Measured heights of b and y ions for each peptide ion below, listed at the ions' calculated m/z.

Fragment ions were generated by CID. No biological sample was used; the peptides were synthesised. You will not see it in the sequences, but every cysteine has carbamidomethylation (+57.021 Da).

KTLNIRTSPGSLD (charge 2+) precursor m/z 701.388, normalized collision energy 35
230.150 2 b2
247.129 4 y2
343.234 2 b3
391.182 1 y4
414.259 1 b7++
457.277 3 b4
488.235 80 y5
506.301 4 b9++
530.275 1 y10++
534.812 10 b10++
570.361 14 b5
575.267 9 y6
578.328 55 b11++
586.817 3 y11++
634.870 100 b12++
637.341 3 y12++
676.315 3 y7
726.462 18 b6
827.510 11 b7
832.416 44 y8
914.542 72 b8
945.500 24 y9
1011.595 3 b9
1059.543 34 y10
1068.616 7 b10
1155.648 10 b11
1172.627 53 y11
1273.675 70 y12

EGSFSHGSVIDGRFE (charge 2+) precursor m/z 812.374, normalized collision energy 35
295.129 2 y2
451.230 2 y3
461.735 2 y8++
490.246 5 y9++
508.204 100 b5
558.775 11 y10++
602.291 9 y11++
623.278 39 y5
645.263 20 b6
665.313 27 b13++
675.826 9 y12++
702.284 11 b7
719.341 12 y13++
736.362 38 y6
738.847 39 b14++
747.852 53 y14++
789.316 6 b8
835.431 17 y7
888.385 15 b9
922.463 23 y8
979.484 86 y9
1001.469 18 b10
1116.496 86 b11
1203.575 14 y11

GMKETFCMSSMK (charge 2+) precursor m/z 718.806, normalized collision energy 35
317.164 6 b3
365.185 6 y3
446.207 24 b4
452.217 9 y4
547.254 9 b5
583.258 12 y5
624.775 100 y10++
645.753 3 b11++
690.295 12 y11++
694.323 12 b6
743.288 24 y6
854.354 3 b7
890.357 35 y7
985.394 9 b8
991.405 76 y8
1072.426 6 b9
1120.447 68 y9
1159.458 3 b10
1248.542 9 y10
1290.499 9 b11

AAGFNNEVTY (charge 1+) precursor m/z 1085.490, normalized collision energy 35
382.197 1 y3
461.214 4 b5
511.240 1 y4
575.257 5 b6
625.283 5 y5
704.300 32 b7
739.326 5 y6
803.368 100 b8
886.394 59 y7
904.416 66 b9
943.416 20 y8
1014.453 2 y9

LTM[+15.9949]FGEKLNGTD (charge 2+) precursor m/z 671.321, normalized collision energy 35
215.139 6 b2
235.092 8 y2
292.114 12 y3
362.174 24 b3
388.693 16 y7++
406.157 20 y4
468.747 2 b8++
490.738 8 y9++
509.243 24 b4
519.241 14 y5
525.768 10 b9++
554.279 10 b10++
564.255 86 y10++
566.264 16 b5
604.803 65 b11++
614.779 41 y11++
647.336 39 y6
695.307 29 b6
776.378 24 y7
823.402 16 b7
833.400 92 y8
936.486 51 b8
980.468 100 y9
1050.529 51 b9
1107.550 18 b10
1127.504 29 y10

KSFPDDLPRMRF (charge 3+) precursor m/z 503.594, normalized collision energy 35
166.086 1 y1
345.658 2 b6++
410.237 68 y6++
450.727 4 b8++
467.750 25 y7++
525.263 2 y8++
573.790 37 y9++
575.282 8 b5
647.324 25 y10++
672.348 7 b11++
690.309 100 b6
819.466 1 y6

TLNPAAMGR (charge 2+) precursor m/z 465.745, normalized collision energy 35
215.139 32 b2
232.140 3 y2
301.658 7 y6++
329.182 20 b3
358.679 56 y7++
363.181 4 y3
415.221 1 y8++
434.218 4 y4
497.272 2 b5
505.255 3 y5
568.309 2 b6
602.308 88 y6
699.349 2 b7
716.351 100 y7

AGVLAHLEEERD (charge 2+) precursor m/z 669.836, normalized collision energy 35
228.134 3 b3
290.146 3 y2
331.703 2 b7++
341.218 6 b4
395.682 3 y6++
412.255 7 b5
419.188 14 y3
460.745 3 b9++
464.212 10 y7++
499.731 23 y8++
525.267 5 b10++
548.231 11 y4
549.314 15 b6
556.273 27 y9++
603.317 100 b11++
605.807 13 y10++
634.318 17 y11++
662.398 12 b7
677.274 11 y5
790.358 25 y6
791.441 15 b8
920.484 14 b9
927.417 37 y7
998.454 21 y8
1049.526 3 b10
1111.538 5 y9

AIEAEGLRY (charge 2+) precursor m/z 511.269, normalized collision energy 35
182.081 43 y1
185.128 11 b2
314.171 8 b3
319.169 1 y5++
338.182 17 y2
354.687 2 y6++
385.208 8 b4
419.209 12 y7++
420.732 52 b8++
451.266 9 y3
475.751 5 y8++
571.272 4 b6
637.330 18 y5
684.356 11 b7
708.367 26 y6
837.410 33 y7
840.457 100 b8

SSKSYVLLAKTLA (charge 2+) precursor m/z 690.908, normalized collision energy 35
303.166 3 b3
304.187 5 y3
383.211 1 b7++
390.198 6 b4
414.781 6 y8++
432.282 16 y4
439.753 3 b8++
475.271 2 b9++
496.313 2 y9++
503.319 21 y5
539.829 8 y10++
553.262 11 b5
589.843 45 b11++
603.876 31 y11++
616.403 40 y6
646.385 100 b12++
647.392 23 y12++
652.330 28 b6
729.487 24 y7
765.414 22 b7
828.555 14 y8
878.498 34 b8
949.535 39 b9
991.619 10 y9
1077.630 21 b10
1078.651 25 y10
1178.678 7 b11

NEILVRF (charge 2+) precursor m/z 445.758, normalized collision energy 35
166.086 11 y1
244.093 60 b2
322.187 23 y2
324.216 2 y5++
357.177 64 b3
363.219 37 b6++
388.737 3 y6++
421.256 35 y3
470.261 16 b4
534.340 88 y4
569.329 8 b5
647.424 100 y5
725.430 21 b6

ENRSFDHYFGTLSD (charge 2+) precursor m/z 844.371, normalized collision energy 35
400.194 3 b3
435.209 11 y4
443.694 8 b7++
492.230 11 y5
525.225 19 b8++
598.760 19 b9++
627.270 100 b10++
634.294 8 b5
639.298 30 y6
722.828 3 y12++
749.321 65 b6
779.850 41 y13++
802.362 27 y7
886.380 49 b7
939.421 38 y8
1049.443 73 b8
1054.448 8 y9
1196.512 54 b9
1253.533 8 b10
1288.548 5 y11

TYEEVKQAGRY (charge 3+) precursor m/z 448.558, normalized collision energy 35
182.081 2 y1
265.118 10 b2
297.653 1 y5++
361.701 2 y6++
375.687 1 b6++
394.161 2 b3
395.204 8 y3
411.235 8 y7++
439.716 2 b7++
466.241 6 y4
475.756 5 y8++
523.203 2 b4
540.278 100 y9++
581.796 4 b10++
594.299 3 y5
622.272 7 b5